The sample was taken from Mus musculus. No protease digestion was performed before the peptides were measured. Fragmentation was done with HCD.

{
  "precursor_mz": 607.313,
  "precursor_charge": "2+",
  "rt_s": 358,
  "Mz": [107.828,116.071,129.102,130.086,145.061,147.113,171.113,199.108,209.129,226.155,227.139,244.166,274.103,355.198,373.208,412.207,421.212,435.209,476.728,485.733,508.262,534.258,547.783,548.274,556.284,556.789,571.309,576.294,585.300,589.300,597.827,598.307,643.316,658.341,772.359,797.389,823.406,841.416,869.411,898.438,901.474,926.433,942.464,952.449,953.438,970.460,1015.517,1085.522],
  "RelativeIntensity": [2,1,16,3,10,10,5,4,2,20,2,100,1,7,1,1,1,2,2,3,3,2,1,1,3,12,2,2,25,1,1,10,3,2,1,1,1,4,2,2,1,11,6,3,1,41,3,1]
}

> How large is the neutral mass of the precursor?
1212.611 Da, obtained as 2 × (m/z − 1.00728).

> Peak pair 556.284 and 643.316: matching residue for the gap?
That is a gap of 87.032, so it matches serine (S) (residue mass 87.032).

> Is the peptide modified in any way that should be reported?
The answer is no.

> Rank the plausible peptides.
* TPNSRSPTEPK - secure

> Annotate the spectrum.
129.102	y1-H2O
130.086	y1-NH3
147.113	y1
171.113	a2
199.108	b2
226.155	y2-H2O
227.139	y2-NH3
244.166	y2
355.198	y3-H2O
373.208	y3
412.207	b8-H2O++
421.212	b8++
476.728	b9-H2O++
485.733	b9++
508.262	y9++
534.258	b10++
547.783	y10-H2O++
548.274	y10-NH3++
556.284	b5
556.789	y10++
571.309	y5
598.307	precursor-H2O++
643.316	b6
658.341	y6
823.406	b8-H2O
841.416	b8
901.474	y8
942.464	a9
952.449	b9-H2O
953.438	b9-NH3
970.460	b9
1015.517	y9